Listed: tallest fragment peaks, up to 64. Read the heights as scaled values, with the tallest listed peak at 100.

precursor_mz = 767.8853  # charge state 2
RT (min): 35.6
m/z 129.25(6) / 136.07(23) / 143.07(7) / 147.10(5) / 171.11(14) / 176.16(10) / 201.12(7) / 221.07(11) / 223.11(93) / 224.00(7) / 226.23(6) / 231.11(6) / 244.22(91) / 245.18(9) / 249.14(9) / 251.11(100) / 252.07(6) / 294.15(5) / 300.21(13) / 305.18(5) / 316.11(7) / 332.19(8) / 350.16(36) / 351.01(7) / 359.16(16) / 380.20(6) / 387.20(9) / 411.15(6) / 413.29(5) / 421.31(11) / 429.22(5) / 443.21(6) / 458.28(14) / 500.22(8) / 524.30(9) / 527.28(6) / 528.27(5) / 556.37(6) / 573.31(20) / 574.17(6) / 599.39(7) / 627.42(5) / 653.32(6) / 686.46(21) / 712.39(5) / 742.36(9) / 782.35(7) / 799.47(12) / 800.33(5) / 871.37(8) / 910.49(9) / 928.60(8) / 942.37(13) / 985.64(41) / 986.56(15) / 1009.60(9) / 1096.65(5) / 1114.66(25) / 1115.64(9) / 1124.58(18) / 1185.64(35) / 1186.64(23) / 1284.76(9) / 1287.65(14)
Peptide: SYVAEGEIIDVDPK (confidence 99%)
Mods: none; Formula: C68H107N15O25; Monoisotopic mass: 1533.7563 Da; Share of listed intensity explained: 70%; Bonds covered: 12 of 13; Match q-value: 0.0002; Species: Ruminiclostridium cellulolyticum; Stretches of unproven order: S1-Y2
Fragment assignments:
ion	m/z
y1-H2O	129.25
imm(Y)	136.07
y1	147.10
a2	223.11
y2-H2O	226.23
y2	244.22
b2	251.11
b3-H2O	332.19
b3	350.16
b3 13C	351.01
y3	359.16
b4	421.31
y4	458.28
y5-NH3	556.37
y5	573.31
y5 13C	574.17
y6	686.46
y7	799.47
y7 13C	800.33
y8-H2O	910.49
y8	928.60
y9	985.64
y9 13C	986.56
y10-H2O	1096.65
y10	1114.66
y10 13C	1115.64
y11	1185.64
y11 13C	1186.64
y12	1284.76

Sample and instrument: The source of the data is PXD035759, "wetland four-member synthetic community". Sample conditions: organism: Ruminiclostridium cellulolyticum + Desulfovibrio vulgaris + Methanospirillum hungatei + Methanosaeta concilii; strain: H10 + Hildenborough + JF-1 + GP6; material: cells (quad-culture cell pellet); medium: modified VM medium with 10 g/L cellulose. Proteolytic enzyme: trypsin. Mass spectrometer LTQ Orbitrap Elite, fragmentation HCD. Fragment tolerance: 0.5 m/z.